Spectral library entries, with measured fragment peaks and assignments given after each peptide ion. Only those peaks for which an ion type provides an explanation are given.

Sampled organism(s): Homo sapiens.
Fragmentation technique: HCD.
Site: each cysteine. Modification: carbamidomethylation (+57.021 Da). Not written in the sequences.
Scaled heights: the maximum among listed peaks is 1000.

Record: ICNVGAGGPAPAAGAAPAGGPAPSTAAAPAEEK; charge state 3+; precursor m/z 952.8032
#1 141.102 (85) = int. PA-CO
#2 169.097 (236) = int. PA
#3 212.103 (83) = int. GGP
#4 226.118 (247) = int. GPA
#5 240.134 (143) = int. APA
#6 283.140 (244) = int. AGGP
#7 297.155 (207) = int. PAAG
#8 368.193 (166) = int. PAAGA
#9 388.164 (86) = b3
#10 439.228 (148) = int. PAAGAA
#11 451.228 (303) = int. PAGGPA
#12 536.270 (488) = y11++
#13 573.288 (944) = y5
#14 597.291 (201) = b6-H2O
#15 620.315 (147) = y13++
#16 644.325 (320) = y6
#17 715.368 (246) = y7
#18 761.380 (1000) = y17++
#19 786.398 (161) = y8
#20 796.907 (83) = y18++
#21 880.404 (134) = b10-NH3
#22 887.443 (145) = y9
#23 897.420 (338) = b10
#24 974.468 (152) = y10
#25 1065.527 (134) = b12
#26 1071.527 (927) = y11
#27 1239.623 (478) = y13
#28 1264.620 (145) = b15
#29 1296.637 (267) = y14
#30 1318.619 (82) = b16-NH3
#31 1335.645 (379) = b16
#32 1353.666 (296) = y15
#33 1424.695 (78) = y16
#34 1521.758 (832) = y17
Chance of being right: 0.99

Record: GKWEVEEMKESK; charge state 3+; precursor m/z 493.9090
#1 129.102 (1000) = y1-H2O
#2 130.086 (58) = y1-NH3
#3 147.113 (75) = y1
#4 159.092 (192) = immonium W
#5 169.097 (70) = b2-NH3
#6 186.124 (216) = b2
#7 201.123 (103) = int. EV-CO
#8 216.134 (38) = y2-H2O
#9 229.118 (44) = int. EV
#10 234.145 (188) = y2
#11 260.143 (46) = int. MK
#12 288.134 (65) = int. WE-CO
#13 311.665 (40) = y5++
#14 316.129 (242) = int. WE
#15 345.177 (69) = y3-H2O
#16 363.187 (67) = y3
#17 372.202 (56) = b3
#18 415.198 (39) = int. WEV
#19 431.702 (45) = y7-H2O++
#20 474.904 (40) = y11+++
#21 490.242 (52) = y8++
#22 491.283 (136) = y4
#23 501.246 (64) = b4
#24 545.756 (78) = y9-H2O++
#25 554.761 (69) = y9++
#26 600.316 (54) = b5
#27 622.326 (102) = y5
#28 639.290 (121) = y10-NH3++
#29 647.803 (200) = y10++
#30 733.353 (61) = y6-H2O
#31 751.365 (123) = y6
#32 862.394 (57) = y7-H2O
#33 880.408 (169) = y7
#34 979.474 (210) = y8
Chance of being right: 0.99